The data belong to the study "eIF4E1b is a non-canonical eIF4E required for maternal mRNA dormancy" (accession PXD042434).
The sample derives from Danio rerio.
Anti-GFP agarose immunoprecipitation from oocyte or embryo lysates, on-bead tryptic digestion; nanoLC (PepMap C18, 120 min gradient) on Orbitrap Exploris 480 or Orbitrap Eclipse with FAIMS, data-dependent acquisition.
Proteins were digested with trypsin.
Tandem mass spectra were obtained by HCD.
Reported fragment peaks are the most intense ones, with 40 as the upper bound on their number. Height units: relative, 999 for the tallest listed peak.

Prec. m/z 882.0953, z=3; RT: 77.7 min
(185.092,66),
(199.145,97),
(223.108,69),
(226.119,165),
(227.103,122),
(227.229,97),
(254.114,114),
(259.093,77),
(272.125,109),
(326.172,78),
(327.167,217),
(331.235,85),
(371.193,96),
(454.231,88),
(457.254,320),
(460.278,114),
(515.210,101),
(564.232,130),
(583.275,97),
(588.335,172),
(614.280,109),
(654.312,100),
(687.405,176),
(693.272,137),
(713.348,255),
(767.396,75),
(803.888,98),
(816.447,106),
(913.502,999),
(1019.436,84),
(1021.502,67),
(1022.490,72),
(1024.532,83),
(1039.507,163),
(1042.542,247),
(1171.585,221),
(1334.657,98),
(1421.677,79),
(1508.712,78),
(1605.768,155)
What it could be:
- VVN[+0.9840]GVNEPQTPSSYEEPEVQEALK (good)
Calculated mass: 2643.2552 Da | Error: +3.4 ppm | Intensity explained: 87% | Cleavages seen: 15 of 23 | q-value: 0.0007 | From protein: Eukaryotic translation initiation factor 4 gamma 3 isoform X1 (eif4g3a, A0A8M3BDQ6) | Taxon: Danio rerio | Observed mass: 2643.264 Da | Residues whose order the peaks leave open: N3-G4, V5-E7, P8-T10, A22-K24
Ions assigned: 185.09 is int(PS); 199.15 is b2; 226.12 is int(PQ); 227.10 is int(EP); 259.09 is int(EE); 272.13 is int(VN[+0.9840]G); 326.17 is int(PEV); 327.17 is int(PQT); 331.24 is y3; 371.19 is b4; 454.23 is int(PEVQ); 457.25 is y8²⁺; 460.28 is y4; 564.23 is int(PSSYE); 583.28 is int(PEVQE); 588.34 is y5; 654.31 is int(PEVQEA); 687.41 is y6; 693.27 is int(PSSYEE); 713.35 is b7; 816.45 is y7; 913.50 is y8; 1021.50 is b10-H2O; 1022.49 is b10-NH3; 1024.53 is y9-H2O; 1039.51 is b10; 1042.54 is y9; 1171.59 is y10; 1334.66 is y11; 1421.68 is y12; 1508.71 is y13; 1605.77 is y14